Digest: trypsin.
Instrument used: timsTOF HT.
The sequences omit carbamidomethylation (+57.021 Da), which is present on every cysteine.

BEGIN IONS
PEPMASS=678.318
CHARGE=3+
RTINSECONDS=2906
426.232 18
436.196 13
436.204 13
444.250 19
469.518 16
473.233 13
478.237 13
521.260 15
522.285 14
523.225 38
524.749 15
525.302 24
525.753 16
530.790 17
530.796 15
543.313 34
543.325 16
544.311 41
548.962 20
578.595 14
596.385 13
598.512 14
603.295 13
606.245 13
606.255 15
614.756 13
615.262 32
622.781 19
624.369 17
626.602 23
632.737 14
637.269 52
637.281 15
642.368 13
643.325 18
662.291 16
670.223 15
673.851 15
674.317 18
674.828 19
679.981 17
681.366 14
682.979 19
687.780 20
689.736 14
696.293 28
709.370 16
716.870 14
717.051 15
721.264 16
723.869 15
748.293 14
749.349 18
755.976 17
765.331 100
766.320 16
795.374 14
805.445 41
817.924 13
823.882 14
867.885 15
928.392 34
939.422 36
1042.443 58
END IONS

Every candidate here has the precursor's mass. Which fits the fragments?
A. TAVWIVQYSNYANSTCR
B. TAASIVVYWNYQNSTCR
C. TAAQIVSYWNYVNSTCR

Candidate B, TAASIVVYWNYQNSTCR. Matching b and y ions: 3 for A, 12 for B and 3 for C.

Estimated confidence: 99%
Peak labels: 426.232 -> b5-H2O, 436.196 -> y3, 444.250 -> b5, 523.225 -> y4, 525.302 -> b6-H2O, 543.313 -> b6, 606.245 -> y9-NH3²⁺, 614.756 -> y9²⁺, 624.369 -> b7-H2O, 637.269 -> y5, 687.780 -> y10-NH3²⁺, 696.293 -> y10²⁺, 748.293 -> y6-NH3, 765.331 -> y6, 795.374 -> y12²⁺, 805.445 -> b8, 928.392 -> y7, 1042.443 -> y8